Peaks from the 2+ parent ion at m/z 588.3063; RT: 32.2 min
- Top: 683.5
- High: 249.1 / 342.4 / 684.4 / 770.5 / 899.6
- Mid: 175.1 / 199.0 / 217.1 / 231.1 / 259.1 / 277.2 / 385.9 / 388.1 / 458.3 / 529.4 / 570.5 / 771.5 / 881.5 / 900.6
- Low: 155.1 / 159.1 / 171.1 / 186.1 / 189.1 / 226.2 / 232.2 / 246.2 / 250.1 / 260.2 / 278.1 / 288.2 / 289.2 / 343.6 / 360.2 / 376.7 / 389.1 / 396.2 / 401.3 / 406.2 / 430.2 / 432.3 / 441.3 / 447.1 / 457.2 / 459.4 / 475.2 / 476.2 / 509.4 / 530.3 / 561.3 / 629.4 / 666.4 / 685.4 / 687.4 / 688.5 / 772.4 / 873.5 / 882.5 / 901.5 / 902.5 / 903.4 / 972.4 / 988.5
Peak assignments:
mz,ion
175.1,y1 +R
288.2,y2 +I
401.3,y3 +I
458.3,y4 +G
529.4,y5 +A
683.5,y7 +PG
342.4,y7^2
770.5,y8 +S
385.9,y8^2
899.6,y9 +E
277.2,b2 +EF
406.2,b3 +E
666.4,y7-NH3
881.5,y9-H2O
259.1,b2-H2O
388.1,b3-H2O
475.2,b4-H2O
249.1,a2
459.4,y4 M+1
476.2,b4-H2O M+1
530.3,y5 M+1
684.4,y7 M+1
771.5,y8 M+1
900.6,y9 M+1
Peptide call: EFESPGAGIIR
Chance of being right: 99%
Other candidates: n/a
Modifications: none; Mass error: -0.2 ppm; Measured neutral mass: 1174.598 Da

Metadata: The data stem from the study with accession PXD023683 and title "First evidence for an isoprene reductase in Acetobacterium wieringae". Experimental condition: organism: enrichment culture (Acetobacterium wieringae and Comamonas sp.); material: cells; medium: H2/bicarbonate minimal medium; treatment: isoprene; time: 10 days. Proteolytic enzyme: trypsin. The peptide ions were fragmented by HCD; the mass spectrometer was Orbitrap Fusion Lumos. Fragment tolerance: 0.5 m/z.